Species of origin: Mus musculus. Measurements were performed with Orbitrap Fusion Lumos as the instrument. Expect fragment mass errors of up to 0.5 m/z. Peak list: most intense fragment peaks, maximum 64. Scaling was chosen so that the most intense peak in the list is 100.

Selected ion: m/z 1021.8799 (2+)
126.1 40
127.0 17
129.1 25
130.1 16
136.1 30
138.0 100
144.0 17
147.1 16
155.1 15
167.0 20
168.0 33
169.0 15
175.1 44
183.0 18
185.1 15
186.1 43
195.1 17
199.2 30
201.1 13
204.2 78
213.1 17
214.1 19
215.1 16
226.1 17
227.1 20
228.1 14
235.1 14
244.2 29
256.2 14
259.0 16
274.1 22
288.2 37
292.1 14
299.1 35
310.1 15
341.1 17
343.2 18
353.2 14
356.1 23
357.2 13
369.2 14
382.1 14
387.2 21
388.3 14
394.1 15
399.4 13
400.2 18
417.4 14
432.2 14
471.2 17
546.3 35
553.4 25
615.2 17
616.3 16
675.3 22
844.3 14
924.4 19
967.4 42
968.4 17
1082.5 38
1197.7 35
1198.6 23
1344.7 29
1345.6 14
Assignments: 175.1 is y(1) +R, 288.2 is y(2) +I, 417.4 is y(3) +E, 546.3 is y(4) +E, 675.3 is y(5) +E, 967.4 is y(7) +YE, 1082.5 is y(8) +D, 1197.7 is y(9) +D, 1344.7 is y(10) +F, 299.1 is b(4)-H3PO4, 400.2 is b(5)-H3PO4, 369.2 is a(4), 136.1 is imm Y, 968.4 is y(7) isotope, 1198.6 is y(9) isotope, 1345.6 is y(10) isotope
Proposed sequence: GS[Phospho]GDTSNFDDYEEEEIR (confidence 0.60); GSGDT[Phospho]SNFDDYEEEEIR (confidence 0.25); GSGDTS[Phospho]NFDDYEEEEIR (confidence 0.15)
Protein's organism: Mus musculus